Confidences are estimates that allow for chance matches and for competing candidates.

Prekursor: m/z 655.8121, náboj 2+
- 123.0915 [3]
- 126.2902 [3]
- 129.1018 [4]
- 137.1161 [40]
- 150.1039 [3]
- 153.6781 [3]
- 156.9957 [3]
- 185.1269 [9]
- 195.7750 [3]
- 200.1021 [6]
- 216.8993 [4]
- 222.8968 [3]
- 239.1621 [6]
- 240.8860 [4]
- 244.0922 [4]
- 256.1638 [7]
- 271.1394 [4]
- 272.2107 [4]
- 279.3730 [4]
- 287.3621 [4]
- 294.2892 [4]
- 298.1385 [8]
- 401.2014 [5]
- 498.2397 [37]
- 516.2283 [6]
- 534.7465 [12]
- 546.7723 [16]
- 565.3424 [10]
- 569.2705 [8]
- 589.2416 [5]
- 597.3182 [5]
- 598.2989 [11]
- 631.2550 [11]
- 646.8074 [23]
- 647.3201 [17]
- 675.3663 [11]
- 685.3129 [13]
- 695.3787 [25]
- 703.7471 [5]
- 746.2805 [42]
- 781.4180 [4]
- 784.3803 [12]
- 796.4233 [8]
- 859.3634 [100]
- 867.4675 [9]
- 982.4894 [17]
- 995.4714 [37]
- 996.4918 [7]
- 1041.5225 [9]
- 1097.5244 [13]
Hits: {"DSIK(+8.01)LDDDSER(+10.01)": "high, 99%"}
PTMs: a heavy SILAC label on K4 and a heavy SILAC label on R11 | Chemical formula: C39[13C]12H85N9[15N]6O24 | Calculated monoisotopic mass: 1309.6117 Da | Mass error: -1.5 ppm | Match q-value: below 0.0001 | Protein match: Cullin-associated NEDD8-dissociated protein 1 (CAND1, Q86VP6) | Residues: 37-47 | Species: Homo sapiens | Residues whose order the peaks leave open: S2-I3, S9-E10
Peaks accounted for:
185.1269 → y1
298.1385 → b3-H2O
401.2014 → y3
498.2397 → y8++
516.2283 → y4
565.3424 → b5
598.2989 → y10++
631.2550 → y5
646.8074 → precursor-H2O++
746.2805 → y6
859.3634 → y7
995.4714 → y8

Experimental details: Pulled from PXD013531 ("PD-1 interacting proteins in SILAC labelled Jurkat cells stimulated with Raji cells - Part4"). The material is from Homo sapiens. The sample: strain: Jurkat T cells with heavy-labelled Raji B cells; material: PD-1-OST affinity-purified complexes from cell lysate; extract: Strep-Tactin affinity purification. Proteolysis was carried out with trypsin. The instrument was Orbitrap Fusion Lumos. Fragment m/z values are singly charged equivalents where a charge could be assigned, and as recorded otherwise.